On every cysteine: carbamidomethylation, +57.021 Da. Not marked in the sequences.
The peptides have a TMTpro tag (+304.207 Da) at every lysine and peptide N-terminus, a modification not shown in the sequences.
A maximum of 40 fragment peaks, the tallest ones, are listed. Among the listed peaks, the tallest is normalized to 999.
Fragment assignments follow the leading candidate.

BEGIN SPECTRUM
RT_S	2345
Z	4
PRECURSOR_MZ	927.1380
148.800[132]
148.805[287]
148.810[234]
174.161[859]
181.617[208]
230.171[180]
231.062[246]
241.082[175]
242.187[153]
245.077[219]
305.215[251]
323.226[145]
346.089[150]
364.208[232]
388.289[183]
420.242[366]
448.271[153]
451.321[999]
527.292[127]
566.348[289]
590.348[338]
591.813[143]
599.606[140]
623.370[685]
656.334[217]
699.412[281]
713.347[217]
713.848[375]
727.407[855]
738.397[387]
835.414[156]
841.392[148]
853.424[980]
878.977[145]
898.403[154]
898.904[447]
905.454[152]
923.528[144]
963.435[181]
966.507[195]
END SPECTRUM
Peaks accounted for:
| m/z | ion |
|---|---|
| 451.321 | y1+ |
| 566.348 | y2+ |
| 623.370 | y3+ |
| 738.397 | y4+ |
| 853.424 | y5+ |
| 966.507 | y6+ |
| 420.242 | b1+ |
| 590.348 | b3+ |
| 727.407 | b4+ |
| 364.208 | b4++ |
| 923.528 | b6+ |
| 713.347 | b10++ |
| 835.414 | y5-H2O+ |
| 898.403 | b14-H3PO4++ |
| 699.412 | a4+ |
| 231.062 | int. DD |
| 245.077 | int. ED |
| 346.089 | int. DDD |
| 305.215 | cleaved tag |
| 713.848 | b10++ 13C |
Interpretation: DLGHPVEEEDES[+79.9663]GDQEDDDDEIDDGDK, 90%
Mods: phosphorylation on S12 | Elemental formula: C134[13C]14H224N33[15N]4O71P | Theoretical neutral mass: 3704.5144 Da | Precursor error: +2.3 ppm | Share of listed intensity explained: 63% | Bond coverage: 11 of 26 | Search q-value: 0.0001 | Protein: General vesicular transport factor p115 (Uso1, Q9Z1Z0) | Protein's organism: Mus musculus | Measured neutral mass: 3704.523 Da | Order not shown by the fragments: L2-G3, P5-V6, E7-D10, E11-E21

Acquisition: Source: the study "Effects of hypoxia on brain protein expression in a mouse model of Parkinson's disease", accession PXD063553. Taxon: Mus musculus. Experimental condition: strain: C57BL/6J; material: substantia nigra; extract: phosphopeptide enrichment (Fe-NTA); method: TMTpro multiplex, Orbitrap LC-MS/MS; mixed conditions: alpha-synuclein monomer or preformed fibril injection, normoxia (21% oxygen) or hypoxia (11% oxygen). Enzyme used for proteolysis: trypsin. For these spectra the fragmentation method was HCD.